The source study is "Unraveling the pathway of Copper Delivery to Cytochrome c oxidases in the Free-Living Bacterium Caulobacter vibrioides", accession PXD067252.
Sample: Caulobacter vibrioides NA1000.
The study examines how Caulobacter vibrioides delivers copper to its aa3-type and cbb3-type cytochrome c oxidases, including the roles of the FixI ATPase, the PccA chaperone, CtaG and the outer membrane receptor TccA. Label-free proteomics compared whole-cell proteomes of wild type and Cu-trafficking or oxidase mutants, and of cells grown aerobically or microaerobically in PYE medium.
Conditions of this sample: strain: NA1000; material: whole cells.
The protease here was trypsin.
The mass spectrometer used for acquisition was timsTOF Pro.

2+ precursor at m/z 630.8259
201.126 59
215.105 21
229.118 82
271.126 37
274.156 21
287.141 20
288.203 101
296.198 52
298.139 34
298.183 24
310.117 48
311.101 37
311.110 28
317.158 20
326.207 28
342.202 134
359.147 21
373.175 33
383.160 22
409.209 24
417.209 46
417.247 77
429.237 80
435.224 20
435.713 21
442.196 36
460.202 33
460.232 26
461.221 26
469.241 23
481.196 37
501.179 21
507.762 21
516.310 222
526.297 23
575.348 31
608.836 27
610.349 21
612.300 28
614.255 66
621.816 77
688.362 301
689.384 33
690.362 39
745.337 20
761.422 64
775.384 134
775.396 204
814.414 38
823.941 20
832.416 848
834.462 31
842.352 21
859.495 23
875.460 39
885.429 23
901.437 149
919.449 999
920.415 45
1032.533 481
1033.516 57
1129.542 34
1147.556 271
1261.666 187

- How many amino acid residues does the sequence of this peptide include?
  12 residues long.

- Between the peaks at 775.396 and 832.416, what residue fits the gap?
  It works out to 57.020, which fits glycine (G) (residue mass 57.021).

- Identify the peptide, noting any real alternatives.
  {"IDISGSGDVELR": 0.99}

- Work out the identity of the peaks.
  201.13: a2
215.11: int DV
229.12: b2
288.20: y2
342.20: b3
373.18: int DISG
417.25: y3
429.24: b4
460.23: y9 2+
507.76: y10-H2O 2+
516.31: y4
612.30: b7-H2O
621.82: p-H2O 2+
688.36: y6
745.34: b8
775.40: y7
814.41: y8-H2O
832.42: y8
901.44: y9-H2O
919.45: y9
1032.53: y10
1129.54: y11-H2O
1147.56: y11

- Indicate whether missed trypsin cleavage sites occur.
  Zero.

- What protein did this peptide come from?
  Pectin lyase-related protein (CCNA_03521, A0A0H3CDA9), residues 247 to 258.